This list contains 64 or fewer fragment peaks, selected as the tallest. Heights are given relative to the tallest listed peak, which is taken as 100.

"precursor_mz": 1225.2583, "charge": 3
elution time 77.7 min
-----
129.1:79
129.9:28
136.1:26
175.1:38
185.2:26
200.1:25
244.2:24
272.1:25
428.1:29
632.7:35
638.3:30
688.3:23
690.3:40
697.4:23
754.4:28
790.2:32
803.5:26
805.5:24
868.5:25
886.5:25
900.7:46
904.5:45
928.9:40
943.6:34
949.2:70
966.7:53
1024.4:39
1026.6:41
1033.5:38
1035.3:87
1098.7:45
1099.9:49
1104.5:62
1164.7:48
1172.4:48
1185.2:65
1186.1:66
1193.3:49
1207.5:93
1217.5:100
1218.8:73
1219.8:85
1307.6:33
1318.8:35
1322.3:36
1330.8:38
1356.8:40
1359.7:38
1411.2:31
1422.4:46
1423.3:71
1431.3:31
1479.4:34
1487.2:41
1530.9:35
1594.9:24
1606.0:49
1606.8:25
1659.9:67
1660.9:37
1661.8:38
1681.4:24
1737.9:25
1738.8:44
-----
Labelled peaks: 175.1 -> y1 +R, 690.3 -> y6, 803.5 -> y7 +L, 904.5 -> y8 +T, 1033.5 -> y9 +E, 1104.5 -> y10 +A, 1217.5 -> y11 +I, 1330.8 -> y12 +I, 1606.0 -> y15 +GSM, 1186.1 -> y22++, 1356.8 -> y25++ +QGR, 1594.9 -> y29++, 1737.9 -> y33++, 200.1 -> b2 +AK, 129.1 -> b3++ +G, 900.7 -> b17++, 928.9 -> b18++ +G, 1035.3 -> b20++ +PN(deam), 1172.4 -> b23++ +GSM, 272.1 -> y2-NH3, 886.5 -> y8-H2O, 688.3 -> a8, 136.1 -> imm Y, 1606.8 -> y15 iso1
Possible sequences:
1. AKGGGDETFVQGRYEGFGPN(deam)GSMIIAETLTSNVNR, 90%
Formula: C157H245N45O55S; Theoretical neutral mass: 3672.7478 Da; Matched intensity: 38%; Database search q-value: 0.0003

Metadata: The digest was prepared with trypsin. Spectra were acquired by HCD fragmentation; the instrument was Orbitrap Fusion. The fragment scans are low resolution (about ±0.5 m/z).